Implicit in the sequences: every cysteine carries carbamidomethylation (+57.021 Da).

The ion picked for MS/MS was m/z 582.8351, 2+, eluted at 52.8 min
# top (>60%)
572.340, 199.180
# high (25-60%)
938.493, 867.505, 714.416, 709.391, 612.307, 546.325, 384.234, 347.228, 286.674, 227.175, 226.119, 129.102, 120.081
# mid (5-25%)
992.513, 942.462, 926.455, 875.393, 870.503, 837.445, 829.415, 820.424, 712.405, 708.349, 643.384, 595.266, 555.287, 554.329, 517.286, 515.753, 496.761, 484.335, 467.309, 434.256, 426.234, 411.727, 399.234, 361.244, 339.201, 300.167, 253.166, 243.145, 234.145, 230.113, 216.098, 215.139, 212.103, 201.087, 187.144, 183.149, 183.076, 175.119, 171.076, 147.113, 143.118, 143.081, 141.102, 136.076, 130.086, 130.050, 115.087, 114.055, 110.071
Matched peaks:
  147.113 y1
  361.244 y3
  546.325 y5
  709.391 y6
  837.445 y7
  938.493 y8
  227.175 b2
  129.102 y1-H2O
  130.086 y1-NH3
  820.424 y7-NH3
  517.286 y9-H2O 2+
  199.180 a2
  136.076 immonium Y
Top candidate: LLTQYGQTLK
Reliability: firm, 99%
Mods: none | Formula: C53H89N13O16 | Precursor error: +0.5 ppm | Matched intensity: 29% | Bonds covered: 6 of 9 | Protein: T-complex protein 1 subunit delta (A0A0F7SVP9) | Location: 426-435 | Taxon: Phaffia rhodozyma | Stretches of unproven order: G6-Q7, T8-L9

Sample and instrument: The origin of the sample is Phaffia rhodozyma. Experimental condition: strain: CBS 6938; genotype: wild type; material: cells; time: 12 h culture; extract: K-ε-GG ubiquitin remnant peptide enrichment. Enzyme used for proteolysis: trypsin. Mass spectrometer Q Exactive HF-X, fragmentation HCD.